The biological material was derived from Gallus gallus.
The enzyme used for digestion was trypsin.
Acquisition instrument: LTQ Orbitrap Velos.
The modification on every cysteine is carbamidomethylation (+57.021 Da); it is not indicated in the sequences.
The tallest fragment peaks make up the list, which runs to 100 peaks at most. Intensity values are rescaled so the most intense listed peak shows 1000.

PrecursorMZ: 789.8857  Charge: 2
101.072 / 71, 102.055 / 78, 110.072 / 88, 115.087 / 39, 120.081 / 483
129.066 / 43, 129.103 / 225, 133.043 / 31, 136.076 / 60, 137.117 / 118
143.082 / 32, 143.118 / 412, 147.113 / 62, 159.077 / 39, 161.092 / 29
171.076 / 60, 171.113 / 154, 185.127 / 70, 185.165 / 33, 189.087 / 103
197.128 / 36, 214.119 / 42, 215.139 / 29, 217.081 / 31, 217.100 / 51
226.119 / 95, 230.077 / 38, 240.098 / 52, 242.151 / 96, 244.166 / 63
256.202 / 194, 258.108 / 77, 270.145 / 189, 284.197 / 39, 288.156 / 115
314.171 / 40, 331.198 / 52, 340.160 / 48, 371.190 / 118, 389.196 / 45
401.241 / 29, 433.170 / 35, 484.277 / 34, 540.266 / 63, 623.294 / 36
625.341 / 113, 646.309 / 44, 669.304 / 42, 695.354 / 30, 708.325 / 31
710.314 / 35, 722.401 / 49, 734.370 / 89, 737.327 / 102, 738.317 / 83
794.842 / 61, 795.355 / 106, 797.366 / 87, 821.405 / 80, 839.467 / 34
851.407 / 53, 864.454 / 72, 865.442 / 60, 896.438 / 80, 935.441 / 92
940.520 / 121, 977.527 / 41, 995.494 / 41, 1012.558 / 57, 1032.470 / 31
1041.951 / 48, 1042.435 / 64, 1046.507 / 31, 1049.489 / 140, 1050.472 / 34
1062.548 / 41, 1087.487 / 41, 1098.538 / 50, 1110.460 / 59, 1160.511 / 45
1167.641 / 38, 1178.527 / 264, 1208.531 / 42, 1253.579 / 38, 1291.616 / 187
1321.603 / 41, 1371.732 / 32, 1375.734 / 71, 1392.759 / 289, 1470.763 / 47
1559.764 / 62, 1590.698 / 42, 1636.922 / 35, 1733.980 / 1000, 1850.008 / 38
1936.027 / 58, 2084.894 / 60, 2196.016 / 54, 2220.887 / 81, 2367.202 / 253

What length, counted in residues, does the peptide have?
Peptide length = 14 residues.

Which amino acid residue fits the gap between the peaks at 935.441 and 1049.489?
gap=114.048; residue=asparagine (N); residue mass=114.043

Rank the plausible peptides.
TSVLENNSSYIGER(+10) - almost certain, 99%

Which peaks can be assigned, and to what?
185.127 (y1), 314.171 (y2), 371.190 (y3), 484.277 (y4), 734.370 (y6), 821.405 (y7), 935.441 (y8), 1049.489 (y9), 1178.527 (y10), 1291.616 (y11), 646.309 (y11²⁺), 189.087 (b2), 288.156 (b3), 401.241 (b4), 1032.470 (y9-NH3), 1160.511 (y10-H2O), 171.076 (b2-H2O), 270.145 (b3-H2O), 161.092 (a2), 102.055 (E immonium), 136.076 (Y immonium)

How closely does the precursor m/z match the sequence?
Calc. m/z 789.8853, error +0.5 ppm.